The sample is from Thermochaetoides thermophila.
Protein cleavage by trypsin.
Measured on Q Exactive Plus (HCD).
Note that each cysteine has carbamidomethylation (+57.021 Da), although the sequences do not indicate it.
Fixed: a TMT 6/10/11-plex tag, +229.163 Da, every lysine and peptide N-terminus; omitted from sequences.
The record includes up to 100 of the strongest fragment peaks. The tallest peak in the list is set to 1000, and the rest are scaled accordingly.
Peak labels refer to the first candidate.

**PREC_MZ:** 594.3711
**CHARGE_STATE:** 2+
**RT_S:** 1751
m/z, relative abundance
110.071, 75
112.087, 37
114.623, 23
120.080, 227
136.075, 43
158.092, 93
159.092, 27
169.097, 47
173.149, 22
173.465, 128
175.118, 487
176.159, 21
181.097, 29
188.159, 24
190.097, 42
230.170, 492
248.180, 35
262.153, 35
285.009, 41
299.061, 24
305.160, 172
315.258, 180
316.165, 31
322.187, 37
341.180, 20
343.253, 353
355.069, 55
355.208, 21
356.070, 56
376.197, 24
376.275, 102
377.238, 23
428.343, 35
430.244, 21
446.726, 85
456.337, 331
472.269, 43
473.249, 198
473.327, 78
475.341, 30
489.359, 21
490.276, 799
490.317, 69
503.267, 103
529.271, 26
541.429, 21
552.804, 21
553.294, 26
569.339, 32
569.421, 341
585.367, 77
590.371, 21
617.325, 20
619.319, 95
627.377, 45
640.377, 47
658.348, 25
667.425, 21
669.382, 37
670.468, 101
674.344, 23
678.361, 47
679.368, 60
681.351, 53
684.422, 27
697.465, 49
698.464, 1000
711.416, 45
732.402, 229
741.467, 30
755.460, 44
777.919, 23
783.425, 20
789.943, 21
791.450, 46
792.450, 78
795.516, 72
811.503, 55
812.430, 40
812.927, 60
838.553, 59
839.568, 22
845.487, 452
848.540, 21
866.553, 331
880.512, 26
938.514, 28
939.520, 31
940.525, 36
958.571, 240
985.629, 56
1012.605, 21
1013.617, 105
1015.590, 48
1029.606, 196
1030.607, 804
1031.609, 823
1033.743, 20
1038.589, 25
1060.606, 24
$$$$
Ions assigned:
* 175.118 = y1
* 322.187 = y2
* 490.276 = y4
* 619.319 = y5
* 732.402 = y6
* 845.487 = y7
* 343.253 = b1
* 456.337 = b2
* 569.421 = b3
* 698.464 = b4
* 795.516 = b5
* 866.553 = b6
* 1013.617 = b7
* 158.092 = y1-NH3
* 305.160 = y2-NH3
* 376.197 = y3-NH3
* 472.269 = y4-H2O
* 473.249 = y4-NH3
* 848.540 = b6-H2O
* 315.258 = a1
* 428.343 = a2
* 541.429 = a3
* 670.468 = a4
* 838.553 = a6
* 985.629 = a7
* 585.367 = p-H2O^2+
* 169.097 = internal-PA
* 316.165 = internal-PAF
* 112.087 = immonium R-NH3
* 120.080 = immonium F
* 230.170 = intact tag
Best candidate: LLLEPAFR - 99%
Modified residues: only the fixed ones | Calculated monoisotopic mass: 1186.7277 Da | Explained intensity: 59% | Backbone bonds with an ion: 7 of 7 | Source protein: Amine oxidase domain-containing protein (CTHT_0057670, G0SCL6) | Location: 211-218 | Species: Chaetomium thermophilum | Precursor neutral mass: 1186.728 Da | Order not fixed by the main ion series: none
Probably mixed in: TEFAIFVLHNK, 3+, precursor 593.02. Ions: y1 376.275, y2 490.317, y3 627.377, b4 678.361, b5 791.450, b6 938.514